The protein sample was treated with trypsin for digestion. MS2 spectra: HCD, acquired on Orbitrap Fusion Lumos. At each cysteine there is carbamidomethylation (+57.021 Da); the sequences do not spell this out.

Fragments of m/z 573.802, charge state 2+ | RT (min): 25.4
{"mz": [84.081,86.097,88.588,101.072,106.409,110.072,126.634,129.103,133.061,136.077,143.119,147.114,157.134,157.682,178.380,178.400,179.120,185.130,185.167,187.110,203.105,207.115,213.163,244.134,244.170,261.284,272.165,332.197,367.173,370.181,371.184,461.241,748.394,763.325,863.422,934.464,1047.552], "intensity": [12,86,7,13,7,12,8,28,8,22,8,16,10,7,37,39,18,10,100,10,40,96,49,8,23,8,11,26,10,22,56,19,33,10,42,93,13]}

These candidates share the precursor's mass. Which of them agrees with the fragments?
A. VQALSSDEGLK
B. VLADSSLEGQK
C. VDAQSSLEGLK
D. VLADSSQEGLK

Candidate B: VLADSSLEGQK. Matched b and y ions stand at 2 for A, 8 for B, 2 for C and 6 for D.

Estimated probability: 99%
Peak identities:
ion	m/z
immonium K-NH3	84.081
immonium L/I	86.097
immonium Q	101.072
y1-H2O	129.103
y1	147.114
int(LA-CO)	157.134
int(LA)	185.130
a2	185.167
b2	213.163
y3	332.197
y4	461.241
y7	748.394
y8	863.422
y9	934.464
y10	1047.552